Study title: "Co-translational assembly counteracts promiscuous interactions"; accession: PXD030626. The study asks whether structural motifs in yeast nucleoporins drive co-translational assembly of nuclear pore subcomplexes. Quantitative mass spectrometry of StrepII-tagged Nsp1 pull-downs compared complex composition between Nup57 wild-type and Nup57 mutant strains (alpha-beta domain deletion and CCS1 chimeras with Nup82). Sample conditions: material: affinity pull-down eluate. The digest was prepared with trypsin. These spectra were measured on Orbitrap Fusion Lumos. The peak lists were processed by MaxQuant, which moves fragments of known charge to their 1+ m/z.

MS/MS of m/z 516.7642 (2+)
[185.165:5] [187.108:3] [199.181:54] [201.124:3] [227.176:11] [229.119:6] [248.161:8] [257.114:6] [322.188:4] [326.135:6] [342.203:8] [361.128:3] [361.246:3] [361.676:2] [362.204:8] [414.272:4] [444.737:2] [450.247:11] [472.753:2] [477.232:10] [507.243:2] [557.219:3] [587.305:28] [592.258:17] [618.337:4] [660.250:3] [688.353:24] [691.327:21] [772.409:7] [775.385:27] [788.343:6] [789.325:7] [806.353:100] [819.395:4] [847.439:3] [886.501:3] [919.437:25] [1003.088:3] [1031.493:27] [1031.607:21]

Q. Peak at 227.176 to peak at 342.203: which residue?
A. Subtraction gives 115.027, which matches the residue mass of aspartate (D) (115.027).

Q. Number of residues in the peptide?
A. The peptide has 9 residues.

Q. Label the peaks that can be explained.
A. 248.16 = y2 +TK, 362.20 = y3 +N, 477.23 = y4 +D, 592.26 = y5 +D, 691.33 = y6 +V, 806.35 = y7 +D, 919.44 = y8 +L, 227.18 = b2 +LL, 342.20 = b3 +D, 788.34 = y7-18, 789.33 = y7-17, 199.18 = a2, 201.12 = int LD-28, 229.12 = int LD

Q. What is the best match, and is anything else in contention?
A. LLDVDDNTK (prob. 99%)